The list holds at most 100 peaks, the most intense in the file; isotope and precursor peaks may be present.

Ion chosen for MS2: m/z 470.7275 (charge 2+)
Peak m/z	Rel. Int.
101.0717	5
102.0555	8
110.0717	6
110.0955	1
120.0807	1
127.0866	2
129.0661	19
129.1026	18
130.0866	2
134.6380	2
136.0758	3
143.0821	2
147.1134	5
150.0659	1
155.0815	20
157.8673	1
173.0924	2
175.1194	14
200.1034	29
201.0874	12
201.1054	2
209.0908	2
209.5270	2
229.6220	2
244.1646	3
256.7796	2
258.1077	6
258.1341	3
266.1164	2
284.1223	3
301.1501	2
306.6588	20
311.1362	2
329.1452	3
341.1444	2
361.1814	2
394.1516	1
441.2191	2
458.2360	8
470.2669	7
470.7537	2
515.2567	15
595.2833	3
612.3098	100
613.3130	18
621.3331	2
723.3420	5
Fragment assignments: y1+ = 175.1194 | y3+ = 361.1814 | y4+ = 458.2360 | y5+ = 515.2567 | y5++ = 258.1341 | y6+ = 612.3098 | y6++ = 306.6588 | b2+ = 129.0661 | b3+ = 200.1034 | b4+ = 329.1452 | y6-NH3+ = 595.2833 | y7-H2O+ = 723.3420 | b4-H2O+ = 311.1362 | a2+ = 101.0717 | a4+ = 301.1501 | internal-PG-CO = 127.0866 | internal-PG = 155.0815 | internal-AE-CO = 173.0924 | internal-AE = 201.0874 | internal-GAE = 258.1077 | internal-EPG = 284.1223 | internal-GPGE = 341.1444 | E immonium = 102.0555 | b3+ iso1 = 201.1054 | y6+ iso1 = 613.3130
Sequences that fit:
1. AGAEPGPGER (secure)
PTMs: none; Chemical formula: C38H61N13O15; Precursor mass error: -0.6 ppm; Backbone bonds with an ion: 7 of 9; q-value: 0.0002; Source protein: Protein phosphatase 1 regulatory subunit 12C (PPP1R12C, Q9BZL4); Position in protein: 33-42; Organism: Homo sapiens; Measured neutral mass: 939.440 Da

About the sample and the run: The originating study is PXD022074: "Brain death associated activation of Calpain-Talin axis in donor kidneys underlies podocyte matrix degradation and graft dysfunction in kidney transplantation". Sample source (organism): Homo sapiens. Sample details: run type: fraction series; material: kidney cortex biopsy, pooled; fraction: gel slice 08. Proteolysis: trypsin. Source instrument: Q Exactive HF.